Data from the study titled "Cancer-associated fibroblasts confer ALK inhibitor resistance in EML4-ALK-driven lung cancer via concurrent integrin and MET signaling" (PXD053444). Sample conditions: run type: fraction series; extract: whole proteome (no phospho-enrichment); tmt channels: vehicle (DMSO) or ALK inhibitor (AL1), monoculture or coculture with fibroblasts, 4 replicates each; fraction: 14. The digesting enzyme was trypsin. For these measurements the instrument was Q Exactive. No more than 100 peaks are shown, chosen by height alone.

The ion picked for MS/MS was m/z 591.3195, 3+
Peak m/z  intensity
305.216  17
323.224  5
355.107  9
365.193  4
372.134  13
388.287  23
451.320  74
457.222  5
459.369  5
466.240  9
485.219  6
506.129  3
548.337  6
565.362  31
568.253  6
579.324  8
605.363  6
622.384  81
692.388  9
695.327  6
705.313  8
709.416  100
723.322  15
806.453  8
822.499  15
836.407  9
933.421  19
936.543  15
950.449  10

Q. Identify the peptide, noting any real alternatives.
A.
#1 C[Carbamidomethyl]PNLTHLNLSGNK[TMTpro] (prob. 0.99)

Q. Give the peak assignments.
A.
305.216 → cleaved tag
355.107 → b3-NH3
365.193 → int HLN
372.134 → b3
451.320 → y1
457.222 → a4
466.240 → int NLTH
485.219 → b4
548.337 → y2-NH3
565.362 → y2
568.253 → b5-H2O
605.363 → y3-NH3
622.384 → y3
692.388 → y4-NH3
695.327 → a6
705.313 → b6-H2O
709.416 → y4
723.322 → b6
806.453 → y12²⁺
822.499 → y5
836.407 → b7
933.421 → b8-NH3
936.543 → y6
950.449 → b8

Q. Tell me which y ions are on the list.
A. y1, y2, y3, y4, y5, y6 and y12.